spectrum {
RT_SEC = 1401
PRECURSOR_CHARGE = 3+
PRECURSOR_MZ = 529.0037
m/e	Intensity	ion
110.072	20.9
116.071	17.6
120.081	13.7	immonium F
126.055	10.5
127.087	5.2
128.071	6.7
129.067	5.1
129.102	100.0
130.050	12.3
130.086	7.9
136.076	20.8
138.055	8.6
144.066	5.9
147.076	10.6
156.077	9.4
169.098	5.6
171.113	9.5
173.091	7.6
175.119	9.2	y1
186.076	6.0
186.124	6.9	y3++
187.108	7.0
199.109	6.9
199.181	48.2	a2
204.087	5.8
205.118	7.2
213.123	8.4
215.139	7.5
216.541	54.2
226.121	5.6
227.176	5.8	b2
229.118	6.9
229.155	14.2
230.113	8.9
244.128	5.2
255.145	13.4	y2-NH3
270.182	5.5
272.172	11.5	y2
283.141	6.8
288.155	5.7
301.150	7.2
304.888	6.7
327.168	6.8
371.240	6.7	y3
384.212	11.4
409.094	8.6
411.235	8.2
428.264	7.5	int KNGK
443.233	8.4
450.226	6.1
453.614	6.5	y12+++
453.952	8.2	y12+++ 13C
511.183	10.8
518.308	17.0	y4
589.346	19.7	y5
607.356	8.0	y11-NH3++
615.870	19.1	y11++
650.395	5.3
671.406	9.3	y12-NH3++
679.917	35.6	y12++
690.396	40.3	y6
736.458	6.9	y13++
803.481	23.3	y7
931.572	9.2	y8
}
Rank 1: LIKNGKKITAFVPR
Probability: 99%
Other contenders: none
Modifications: none
Molecular formula: C74H129N21O17
Precursor error: +1.1 ppm
Explained intensity: 39%
Bonds covered: 11 of 13
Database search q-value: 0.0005
Species: Hermetia illucens
Observed mass: 1583.989 Da
Order not fixed by the main ion series: N4-K6

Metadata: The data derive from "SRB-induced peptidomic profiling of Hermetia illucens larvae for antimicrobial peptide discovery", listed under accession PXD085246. Derived from Hermetia illucens. Conditions of this sample: material: whole larvae; time: fifth-instar larvae, 24 h after challenge; treatment: untreated control; extract: 8 M urea lysate, ultrafiltration filtrate (peptides). Digestion: none; peptides measured without protease treatment. How were the spectra acquired? On Q Exactive HF-X, using HCD.